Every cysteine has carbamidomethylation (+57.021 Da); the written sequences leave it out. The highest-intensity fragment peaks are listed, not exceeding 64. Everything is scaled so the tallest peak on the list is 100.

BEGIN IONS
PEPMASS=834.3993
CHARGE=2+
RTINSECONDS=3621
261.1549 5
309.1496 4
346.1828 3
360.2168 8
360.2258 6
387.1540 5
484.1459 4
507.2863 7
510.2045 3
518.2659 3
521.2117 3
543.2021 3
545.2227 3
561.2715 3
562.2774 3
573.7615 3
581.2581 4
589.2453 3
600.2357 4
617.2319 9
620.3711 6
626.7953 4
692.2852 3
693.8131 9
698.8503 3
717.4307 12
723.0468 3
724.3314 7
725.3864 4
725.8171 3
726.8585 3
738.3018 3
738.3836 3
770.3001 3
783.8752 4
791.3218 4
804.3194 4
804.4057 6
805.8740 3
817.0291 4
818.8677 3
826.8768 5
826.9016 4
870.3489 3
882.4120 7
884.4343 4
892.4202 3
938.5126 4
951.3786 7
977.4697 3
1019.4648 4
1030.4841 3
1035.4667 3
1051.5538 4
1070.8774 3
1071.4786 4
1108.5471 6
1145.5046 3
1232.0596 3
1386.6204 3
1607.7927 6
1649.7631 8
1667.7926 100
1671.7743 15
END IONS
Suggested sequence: TN[Deamidated]GVDENGYPLFVNK
Certainty: 0.85
Other candidates: none of these, probability 0.15
Mods: deamidation on N2 | Theoretical neutral mass: 1666.7839 Da | Explained intensity: 43% | Taxon: Flavobacterium johnsoniae | Order not fixed by the main ion series: N2-E6, N7-Y9, N14-K15
Peaks accounted for: 261.1549 y2, 360.2258 y3, 507.2863 y4, 589.2453 a6, 617.2319 b6, 620.3711 y5, 717.4307 y6, 770.3001 b8-H2O, 783.8752 y14²⁺, 951.3786 b9, 1051.5538 y9, 1667.7926 precursor

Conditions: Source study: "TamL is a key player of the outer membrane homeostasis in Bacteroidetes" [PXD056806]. Sample origin: Flavobacterium johnsoniae. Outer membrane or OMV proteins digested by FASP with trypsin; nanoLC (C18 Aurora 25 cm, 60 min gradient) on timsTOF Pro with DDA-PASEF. Experimental condition: medium: CYE medium. Peptides were generated by digestion with trypsin. Mass spectrometer used: timsTOF Pro.